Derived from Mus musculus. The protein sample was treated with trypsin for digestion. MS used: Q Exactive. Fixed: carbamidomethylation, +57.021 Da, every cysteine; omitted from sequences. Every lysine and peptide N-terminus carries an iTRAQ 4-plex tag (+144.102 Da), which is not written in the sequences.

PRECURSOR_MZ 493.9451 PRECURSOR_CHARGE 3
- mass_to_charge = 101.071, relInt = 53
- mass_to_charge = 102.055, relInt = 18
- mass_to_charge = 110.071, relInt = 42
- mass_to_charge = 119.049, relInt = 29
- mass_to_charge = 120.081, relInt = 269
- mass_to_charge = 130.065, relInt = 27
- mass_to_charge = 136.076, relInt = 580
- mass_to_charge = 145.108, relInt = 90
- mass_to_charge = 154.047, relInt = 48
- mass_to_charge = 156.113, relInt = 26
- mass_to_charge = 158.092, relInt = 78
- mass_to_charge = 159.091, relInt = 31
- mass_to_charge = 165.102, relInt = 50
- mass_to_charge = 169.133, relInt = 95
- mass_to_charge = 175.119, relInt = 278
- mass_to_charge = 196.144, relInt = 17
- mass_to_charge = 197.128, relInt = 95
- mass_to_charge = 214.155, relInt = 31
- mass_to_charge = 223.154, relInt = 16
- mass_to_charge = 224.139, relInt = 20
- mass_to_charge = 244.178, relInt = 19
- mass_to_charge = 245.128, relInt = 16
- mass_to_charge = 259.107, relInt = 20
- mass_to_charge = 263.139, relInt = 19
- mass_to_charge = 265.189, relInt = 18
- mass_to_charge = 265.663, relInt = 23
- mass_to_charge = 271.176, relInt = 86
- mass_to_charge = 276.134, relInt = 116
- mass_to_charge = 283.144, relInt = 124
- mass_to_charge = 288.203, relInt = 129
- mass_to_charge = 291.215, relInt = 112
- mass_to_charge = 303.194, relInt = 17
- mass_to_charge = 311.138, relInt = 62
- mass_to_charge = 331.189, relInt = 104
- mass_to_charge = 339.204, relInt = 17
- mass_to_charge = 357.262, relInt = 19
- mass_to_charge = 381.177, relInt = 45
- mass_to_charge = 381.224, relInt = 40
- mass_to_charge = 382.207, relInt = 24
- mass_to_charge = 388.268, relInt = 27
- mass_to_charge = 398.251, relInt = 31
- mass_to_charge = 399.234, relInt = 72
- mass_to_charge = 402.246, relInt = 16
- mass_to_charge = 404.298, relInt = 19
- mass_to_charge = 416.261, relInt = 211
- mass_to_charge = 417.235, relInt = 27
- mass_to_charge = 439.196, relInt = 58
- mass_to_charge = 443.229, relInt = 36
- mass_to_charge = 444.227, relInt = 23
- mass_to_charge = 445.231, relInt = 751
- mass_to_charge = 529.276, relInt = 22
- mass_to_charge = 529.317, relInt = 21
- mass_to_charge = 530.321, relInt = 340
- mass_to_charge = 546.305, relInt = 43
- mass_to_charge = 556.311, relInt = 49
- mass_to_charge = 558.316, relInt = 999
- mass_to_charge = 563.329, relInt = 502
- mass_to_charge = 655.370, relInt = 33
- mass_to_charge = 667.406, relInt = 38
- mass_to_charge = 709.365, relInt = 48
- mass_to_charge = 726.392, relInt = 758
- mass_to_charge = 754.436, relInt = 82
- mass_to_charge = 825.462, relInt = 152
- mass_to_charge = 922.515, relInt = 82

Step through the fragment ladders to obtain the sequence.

In neutral form, the 3+ precursor at m/z 493.9451 has a mass of 1478.813 Da.

The y-ion series, read from the C-terminus, with a start of 19.018 (water plus a proton):
y1 175.119: +156.101 = R
y2 288.203: +113.084 = L/I
y3 416.261: +128.058 = Q
y4 563.329: +147.068 = F
y5 726.392: +163.063 = Y
y6 825.462: +99.070 = V
y7 922.515: +97.053 = P
From: last y ion; to: whole peptide (MH+); difference: 557.31 = a stretch that the mass alone does not identify

b fragments, read from the N-terminus, starting with one proton (1.007):
b1 331.189: +330.182 = W with the terminal +144.10
b2 445.231: +114.042 = N
b3 558.316: +113.085 = L/I
b4 655.370: +97.054 = P
b5 754.436: +99.066 = V

We match the spectrum to WNLPVYFQIR, calculated mass 1478.816 Da. Note that the steps do not separate L from I.

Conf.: 0.99
Identified fragments:
imm. Q	101.071
imm. F	120.081
imm. Y	136.076
tag ion	145.108
y1-NH3	158.092
imm. W	159.091
int(PV-CO)	169.133
y1	175.119
int(PV)	197.128
int(VY)	263.139
y2-NH3	271.176
int(FQ)	276.134
int(YF-CO)	283.144
y2	288.203
a1	303.194
int(YF)	311.138
b1	331.189
y3-H2O	398.251
y3-NH3	399.234
y3	416.261
a2	417.235
int(YFQ)	439.196
b2	445.231
a3	530.321
y4-NH3	546.305
b3	558.316
y4	563.329
b4	655.370
y5-NH3	709.365
y5	726.392
b5	754.436
y6	825.462
y7	922.515